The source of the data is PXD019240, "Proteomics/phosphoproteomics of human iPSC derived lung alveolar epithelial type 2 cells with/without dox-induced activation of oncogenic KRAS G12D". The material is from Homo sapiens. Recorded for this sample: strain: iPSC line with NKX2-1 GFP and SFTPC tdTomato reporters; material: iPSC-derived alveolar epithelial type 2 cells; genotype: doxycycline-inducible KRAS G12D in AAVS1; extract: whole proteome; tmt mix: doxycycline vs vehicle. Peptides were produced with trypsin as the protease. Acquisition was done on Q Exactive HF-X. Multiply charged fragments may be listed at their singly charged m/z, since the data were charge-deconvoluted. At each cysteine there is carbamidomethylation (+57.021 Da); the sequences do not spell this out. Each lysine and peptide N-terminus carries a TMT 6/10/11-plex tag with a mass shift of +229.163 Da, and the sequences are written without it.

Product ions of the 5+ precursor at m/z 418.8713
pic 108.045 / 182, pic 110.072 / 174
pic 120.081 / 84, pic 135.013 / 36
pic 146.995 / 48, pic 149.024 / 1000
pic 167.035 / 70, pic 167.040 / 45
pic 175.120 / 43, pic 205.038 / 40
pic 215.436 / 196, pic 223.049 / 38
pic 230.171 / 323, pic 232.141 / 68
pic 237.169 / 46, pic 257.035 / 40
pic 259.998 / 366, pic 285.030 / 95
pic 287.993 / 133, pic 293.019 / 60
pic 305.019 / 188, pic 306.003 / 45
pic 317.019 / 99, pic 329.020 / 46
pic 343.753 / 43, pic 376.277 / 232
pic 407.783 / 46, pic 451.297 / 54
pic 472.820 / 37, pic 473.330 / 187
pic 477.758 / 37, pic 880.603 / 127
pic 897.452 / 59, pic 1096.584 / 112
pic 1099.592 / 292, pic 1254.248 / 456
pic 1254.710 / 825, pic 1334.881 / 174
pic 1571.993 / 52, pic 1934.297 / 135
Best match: KVQSATHFKK, 90%
Formula: C85[13C]16H168N20[15N]4O22; Explained intensity: 17%; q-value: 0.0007; Order not shown by the fragments: K1-V2, A5-H7, F8-K9
Ions assigned: 110.07 (imm H) | 120.08 (imm F) | 230.17 (whole tag) | 343.75 (b2^2) | 376.28 (y1) | 407.78 (b3^2) | 451.30 (b4^2) | 880.60 (y3)